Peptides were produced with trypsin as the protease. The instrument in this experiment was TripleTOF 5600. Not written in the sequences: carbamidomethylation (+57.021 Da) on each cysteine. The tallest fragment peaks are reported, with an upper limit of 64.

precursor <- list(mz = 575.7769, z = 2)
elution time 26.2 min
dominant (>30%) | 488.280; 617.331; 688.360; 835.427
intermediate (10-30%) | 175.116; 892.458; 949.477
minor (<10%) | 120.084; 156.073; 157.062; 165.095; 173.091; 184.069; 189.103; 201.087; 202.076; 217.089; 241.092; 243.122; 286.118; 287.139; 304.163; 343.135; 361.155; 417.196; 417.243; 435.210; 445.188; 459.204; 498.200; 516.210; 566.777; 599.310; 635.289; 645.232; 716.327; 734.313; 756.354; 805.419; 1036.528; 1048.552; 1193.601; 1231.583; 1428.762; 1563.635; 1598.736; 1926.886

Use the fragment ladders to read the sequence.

The neutral mass calculated from the precursor m/z 575.7769 and charge 2+ is 1149.539 Da.

Stepping through the y ions from the C-terminus, beginning from water plus a proton (19.018):
y1 175.116: +156.098 = R
y2 304.163: +129.047 = E
y3 417.243: +113.080 = L/I
y4 488.280: +71.037 = A
y5 617.331: +129.051 = E
y6 688.360: +71.029 = A
y7 835.427: +147.067 = F
y8 892.458: +57.031 = G
y9 949.477: +57.019 = G
Step from the last y ion to MH+: 201.07 = possibly N + S (order not shown)

Combined: (201.07 Da)GGFAEALER. These steps give only the mass of each gap. Any L could be I.

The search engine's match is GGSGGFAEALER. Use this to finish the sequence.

GGS weighs 201.075, for the gap of 201.07.
Whole peptide: calculated 1149.541 Da, measured 1149.539.

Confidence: 0.99
Ions assigned: 175.116 is y1, 304.163 is y2, 417.243 is y3, 488.280 is y4, 617.331 is y5, 688.360 is y6, 835.427 is y7, 892.458 is y8, 949.477 is y9, 734.313 is b9, 287.139 is y2-NH3, 599.310 is y5-H2O, 184.069 is b3-H2O, 241.092 is b4-H2O, 445.188 is b6-H2O, 516.210 is b7-H2O, 566.777 is precursor-H2O++, 173.091 is int AE-CO, 201.087 is int AE